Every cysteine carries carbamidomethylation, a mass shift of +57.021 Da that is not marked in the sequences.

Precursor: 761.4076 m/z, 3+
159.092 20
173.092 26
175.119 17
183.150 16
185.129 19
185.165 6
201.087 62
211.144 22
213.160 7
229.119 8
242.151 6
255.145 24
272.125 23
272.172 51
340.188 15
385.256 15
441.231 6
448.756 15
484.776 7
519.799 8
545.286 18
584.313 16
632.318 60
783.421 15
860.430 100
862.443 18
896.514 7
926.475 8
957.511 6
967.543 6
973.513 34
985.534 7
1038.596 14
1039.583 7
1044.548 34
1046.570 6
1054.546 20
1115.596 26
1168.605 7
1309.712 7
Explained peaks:
175.119: y1
272.172: y2
385.256: y3
545.286: y4
632.318: y5
860.430: y7
973.513: y8
1044.548: y9
1115.596: y10
201.087: b2
272.125: b3
926.475: b9
1054.546: b10
255.145: y2-NH3
173.092: a2
183.150: PI-CO internal
185.129: LA internal
185.165: LV-CO internal
211.144: PI internal
213.160: LV internal
229.119: VE internal
242.151: LQ internal
340.188: PIE internal
441.231: PIET internal
Proposed peptides: {"AEAPIETTLQLAALVESCLPR": 0.50, "AEAPIETTLQLAAIVESCLPR": 0.50}

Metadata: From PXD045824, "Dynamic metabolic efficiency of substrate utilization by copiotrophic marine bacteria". Organisms in this study: Alteromonas macleodii and Ruegeria pomeroyi DSS-3. The sample: strain: DSS-3; material: cells; medium: acetate. The enzyme used for digestion was trypsin. Instrument: Orbitrap Fusion.